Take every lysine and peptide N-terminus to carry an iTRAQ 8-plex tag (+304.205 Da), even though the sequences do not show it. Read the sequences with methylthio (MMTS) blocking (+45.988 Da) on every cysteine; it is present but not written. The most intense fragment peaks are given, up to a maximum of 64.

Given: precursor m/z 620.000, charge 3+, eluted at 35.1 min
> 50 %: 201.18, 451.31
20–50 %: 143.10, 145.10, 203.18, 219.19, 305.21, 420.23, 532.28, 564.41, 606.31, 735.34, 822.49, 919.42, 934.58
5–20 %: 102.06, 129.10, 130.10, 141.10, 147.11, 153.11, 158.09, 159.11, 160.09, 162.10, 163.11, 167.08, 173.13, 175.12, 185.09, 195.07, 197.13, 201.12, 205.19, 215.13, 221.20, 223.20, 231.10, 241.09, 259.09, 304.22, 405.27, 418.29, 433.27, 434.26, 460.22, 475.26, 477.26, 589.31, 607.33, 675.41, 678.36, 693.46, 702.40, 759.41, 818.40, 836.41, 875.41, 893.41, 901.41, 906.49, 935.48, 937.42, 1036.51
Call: DGEETTVEEIK
ID confidence: almost certain, 99%
Mods: only the fixed ones; Molecular formula: C65[13C]14H132N18[15N]2O30; Monoisotopic mass: 1856.9829 Da; Explained intensity: 31%; Protein match: Medium-chain acyl-CoA ligase ACSF2, mitochondrial (ACSF2, Q96CM8); Protein's organism: Homo sapiens; Stretches of unproven order: T6-V7
Fragment matches:
451.31	y1
564.41	y2
822.49	y4
420.23	b1
477.26	b2
606.31	b3
735.34	b4
836.41	b5
1036.51	b7
919.42	b6-H2O
102.06	imm E
305.21	intact tag

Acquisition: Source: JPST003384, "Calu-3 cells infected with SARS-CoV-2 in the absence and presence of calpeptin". The origin of the sample is Homo sapiens. Conditions of this sample: strain: Calu-3; material: cells. The protein sample was treated with trypsin for digestion. What were the spectra measured on? TripleTOF 5600.